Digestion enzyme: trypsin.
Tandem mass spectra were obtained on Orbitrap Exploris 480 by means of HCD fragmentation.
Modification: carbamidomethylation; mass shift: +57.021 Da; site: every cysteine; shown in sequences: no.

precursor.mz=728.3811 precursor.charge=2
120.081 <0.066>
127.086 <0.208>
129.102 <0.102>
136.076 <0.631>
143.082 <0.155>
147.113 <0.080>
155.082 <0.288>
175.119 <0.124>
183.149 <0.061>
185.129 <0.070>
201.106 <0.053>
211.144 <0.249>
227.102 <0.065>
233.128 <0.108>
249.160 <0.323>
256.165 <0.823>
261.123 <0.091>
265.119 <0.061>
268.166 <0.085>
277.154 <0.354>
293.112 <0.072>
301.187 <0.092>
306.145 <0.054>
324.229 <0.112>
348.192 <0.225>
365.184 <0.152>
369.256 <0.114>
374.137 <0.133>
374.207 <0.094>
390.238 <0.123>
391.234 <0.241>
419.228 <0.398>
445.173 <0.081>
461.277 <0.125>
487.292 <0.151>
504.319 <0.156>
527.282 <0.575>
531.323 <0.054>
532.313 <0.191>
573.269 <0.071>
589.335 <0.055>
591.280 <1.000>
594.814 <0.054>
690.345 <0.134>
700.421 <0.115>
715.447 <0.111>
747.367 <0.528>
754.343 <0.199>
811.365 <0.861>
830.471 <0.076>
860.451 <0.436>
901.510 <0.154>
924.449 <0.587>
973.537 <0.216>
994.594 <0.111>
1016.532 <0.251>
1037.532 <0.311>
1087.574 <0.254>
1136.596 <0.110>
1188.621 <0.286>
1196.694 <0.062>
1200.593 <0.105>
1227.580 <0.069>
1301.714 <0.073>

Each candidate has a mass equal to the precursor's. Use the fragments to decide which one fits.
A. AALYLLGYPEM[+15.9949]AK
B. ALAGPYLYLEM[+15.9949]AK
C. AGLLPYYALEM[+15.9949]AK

It's A: AALYLLGYPEM[+15.9949]AK. b and y ions with a match: 12 for A, 5 for B and 2 for C.

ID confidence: 0.99
Fragment annotation: 129.102 = y1-H2O | 136.076 = imm. Y | 143.082 = b2 | 147.113 = y1 | 185.129 = internal AL | 227.102 = internal PE | 233.128 = internal YP-CO | 249.160 = internal LY-CO | 256.165 = b3 | 261.123 = internal YP | 277.154 = internal LY | 301.187 = y3-CH4SO | 348.192 = internal ALY | 365.184 = y3 | 374.137 = internal PEM[+15.9949] | 390.238 = internal LYL | 391.234 = a4 | 419.228 = b4 | 445.173 = internal PEM[+15.9949]A | 461.277 = internal ALYL | 504.319 = a5 | 527.282 = y5-CH4SO | 532.313 = b5 | 573.269 = y5-H2O | 591.280 = y5 | 690.345 = y6-CH4SO | 747.367 = y7-CH4SO | 754.343 = y6 | 811.365 = y7 | 860.451 = y8-CH4SO | 924.449 = y8 | 973.537 = y9-CH4SO | 1037.532 = y9 | 1136.596 = y10-CH4SO | 1200.593 = y10